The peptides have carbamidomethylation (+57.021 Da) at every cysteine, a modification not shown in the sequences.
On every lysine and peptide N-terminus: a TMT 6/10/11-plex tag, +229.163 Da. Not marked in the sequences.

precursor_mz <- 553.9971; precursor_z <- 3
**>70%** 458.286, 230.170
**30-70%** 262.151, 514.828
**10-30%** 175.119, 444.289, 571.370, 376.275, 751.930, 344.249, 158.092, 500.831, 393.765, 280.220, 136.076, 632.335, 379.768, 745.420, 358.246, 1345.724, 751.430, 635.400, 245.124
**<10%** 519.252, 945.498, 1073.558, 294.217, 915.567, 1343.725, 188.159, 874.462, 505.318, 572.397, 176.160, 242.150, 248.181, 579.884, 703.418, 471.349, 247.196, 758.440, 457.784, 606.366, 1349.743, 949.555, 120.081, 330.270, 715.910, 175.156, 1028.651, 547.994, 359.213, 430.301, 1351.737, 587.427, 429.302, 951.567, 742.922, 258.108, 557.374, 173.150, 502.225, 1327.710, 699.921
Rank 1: KQAEILQESR
Confidence: very high, 99%
Monoisotopic mass: 1658.9721 Da
Intensity explained: 62%
Backbone bonds with an ion: 9 of 9
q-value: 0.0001
Organism: Mus musculus
Order taken from the database: none
Fragment annotation:
* 175.119 = y1
* 262.151 = y2
* 519.252 = y4
* 632.335 = y5
* 745.420 = y6
* 874.462 = y7
* 945.498 = y8
* 1073.558 = y9
* 587.427 = b1
* 294.217 = b1²⁺
* 358.246 = b2²⁺
* 393.765 = b3²⁺
* 915.567 = b4
* 458.286 = b4²⁺
* 1028.651 = b5
* 514.828 = b5²⁺
* 571.370 = b6²⁺
* 635.400 = b7²⁺
* 699.921 = b8²⁺
* 158.092 = y1-NH3
* 245.124 = y2-NH3
* 502.225 = y4-NH3
* 547.994 = parent-H2O³⁺
* 242.150 = internal LQ
* 258.108 = internal QE
* 230.170 = whole tag

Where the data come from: The analysed material came from Mus musculus. The digestion used trypsin. MS/MS acquired on Q Exactive HF.